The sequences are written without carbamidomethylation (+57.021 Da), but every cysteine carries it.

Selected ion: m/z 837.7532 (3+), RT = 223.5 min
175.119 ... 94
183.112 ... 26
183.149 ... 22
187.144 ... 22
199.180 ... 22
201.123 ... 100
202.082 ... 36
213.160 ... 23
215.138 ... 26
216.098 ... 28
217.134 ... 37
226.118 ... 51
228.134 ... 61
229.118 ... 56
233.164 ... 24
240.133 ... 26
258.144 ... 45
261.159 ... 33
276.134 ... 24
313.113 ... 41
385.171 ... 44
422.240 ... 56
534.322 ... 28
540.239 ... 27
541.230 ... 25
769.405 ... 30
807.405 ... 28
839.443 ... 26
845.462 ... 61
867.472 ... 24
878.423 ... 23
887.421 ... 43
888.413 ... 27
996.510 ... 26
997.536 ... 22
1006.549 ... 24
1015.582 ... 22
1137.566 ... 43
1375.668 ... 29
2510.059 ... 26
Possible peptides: {"QSDVQVHATLTGHSDVDLSVFQK": "60%"}
Precursor neutral mass: 2510.238 Da
Peaks accounted for: y3 (422.24), y2-NH3 (258.14), y10 (1137.57), b17-NH3++ (887.42), b3-H2O (313.11), y4++ (261.16), b2 (216.10), b5-H2O (540.24), b5-NH3 (541.23)

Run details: Organism(s): Schistosoma mansoni. Peptides were generated by digestion with trypsin.